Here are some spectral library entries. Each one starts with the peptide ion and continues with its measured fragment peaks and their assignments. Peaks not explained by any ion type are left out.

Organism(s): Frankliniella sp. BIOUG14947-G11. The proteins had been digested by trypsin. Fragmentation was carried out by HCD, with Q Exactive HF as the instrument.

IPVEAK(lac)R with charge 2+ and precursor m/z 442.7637
169.133 26 "int(PV-28)"
175.119 7 "y1"
183.149 10 "a2"
197.128 16 "int(PV)"
211.143 7 "b2"
326.169 3 "int(PVE)"
375.234 4 "y2"
386.221 100 "y6^2"
446.271 12 "y3"
575.314 48 "y4"
674.383 42 "y5"
771.435 31 "y6"
Confidence in the match: high, 90%

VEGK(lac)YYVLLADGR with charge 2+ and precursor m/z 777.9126
136.076 6 "imm(Y)"
175.119 4 "y1"
201.123 26 "a2"
229.118 33 "b2"
232.140 39 "y2"
258.144 21 "a3"
286.139 6 "b3"
347.167 10 "y3"
369.176 13 "int(EGK(lac)-18)"
387.186 17 "int(EGK(lac))"
397.282 3 "int(VLLA)"
418.204 22 "y4"
421.208 11 "int(GK(lac)Y)"
486.255 16 "b4"
531.288 29 "y5"
550.249 6 "int(EGK(lac)Y)"
631.310 4 "b5-18"
644.372 43 "y6"
649.315 4 "b5"
743.439 42 "y7"
812.378 6 "b6"
906.503 80 "y8"
1069.565 100 "y9"
1269.682 9 "y10"
1326.702 37 "y11"
Confidence in the match: high, 90%

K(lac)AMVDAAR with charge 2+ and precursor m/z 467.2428
173.128 38 "a1"
175.119 17 "y1"
244.165 58 "a2"
255.134 6 "b2-17"
272.160 31 "b2"
317.192 20 "y3"
403.200 22 "b3"
432.219 14 "y4"
531.288 35 "y5"
662.328 100 "y6"
688.331 4 "b6"
733.366 54 "y7"
Confidence in the match: high, 90%